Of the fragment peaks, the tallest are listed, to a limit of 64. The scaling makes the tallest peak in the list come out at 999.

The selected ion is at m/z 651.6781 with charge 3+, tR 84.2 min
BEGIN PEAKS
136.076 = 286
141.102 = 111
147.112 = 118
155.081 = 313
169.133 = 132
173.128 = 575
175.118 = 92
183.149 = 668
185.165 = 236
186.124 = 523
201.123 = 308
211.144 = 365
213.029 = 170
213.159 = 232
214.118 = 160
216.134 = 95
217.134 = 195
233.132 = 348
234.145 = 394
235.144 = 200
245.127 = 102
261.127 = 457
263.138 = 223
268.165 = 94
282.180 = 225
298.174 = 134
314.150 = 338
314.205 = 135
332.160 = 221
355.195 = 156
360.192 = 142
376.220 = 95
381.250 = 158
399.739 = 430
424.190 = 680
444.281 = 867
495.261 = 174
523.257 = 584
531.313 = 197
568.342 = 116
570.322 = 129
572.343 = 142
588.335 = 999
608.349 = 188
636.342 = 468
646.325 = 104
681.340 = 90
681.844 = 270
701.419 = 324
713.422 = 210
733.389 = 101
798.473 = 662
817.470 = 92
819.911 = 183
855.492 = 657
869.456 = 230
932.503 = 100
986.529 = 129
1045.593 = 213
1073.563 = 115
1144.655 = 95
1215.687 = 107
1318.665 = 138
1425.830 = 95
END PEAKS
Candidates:
1) M(ox)LYVIPFSMGPIGSPLSK - confident, 99%
Elemental formula: C91H145N19O24S2
Calculated monoisotopic mass: 1952.0151 Da
Explained intensity: 78%
Backbone bonds with an ion: 15 of 17
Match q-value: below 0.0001
Source protein: phosphoenolpyruvate carboxykinase (GTP) (DPMN_174514, A0A9D4E6I1)
Protein positions: 156-173
Marked peaks:
136.076,immonium Y
147.112,y1
155.081,internal GP
173.128,internal LS-CO
183.149,internal IP-CO
185.165,internal VI-CO
201.123,internal LS
211.144,internal IP
213.159,internal VI
216.134,y2-H2O
217.134,internal PF-CO
233.132,a2
234.145,y2
235.144,internal YV-CO
245.127,internal PF
261.127,b2
263.138,internal YV
268.165,internal GPI
298.174,internal SPL
314.150,internal PFS-H2O
332.160,internal PFS
355.195,internal PIGS
360.192,b3-CH4SO
376.220,internal LYV
399.739,y8^2+
424.190,b3
444.281,y4
495.261,a4
523.257,b4
531.313,y5
570.322,y6-H2O
572.343,b5-CH4SO
588.335,y6
608.349,a5
636.342,b5
701.419,y7
733.389,b6
798.473,y8
855.492,y9
986.529,y10
1073.563,y11

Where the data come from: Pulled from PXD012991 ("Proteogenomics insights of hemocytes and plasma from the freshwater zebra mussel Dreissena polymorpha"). The sample derives from Dreissena polymorpha. The digesting enzyme was trypsin. The measurements were made on Q Exactive.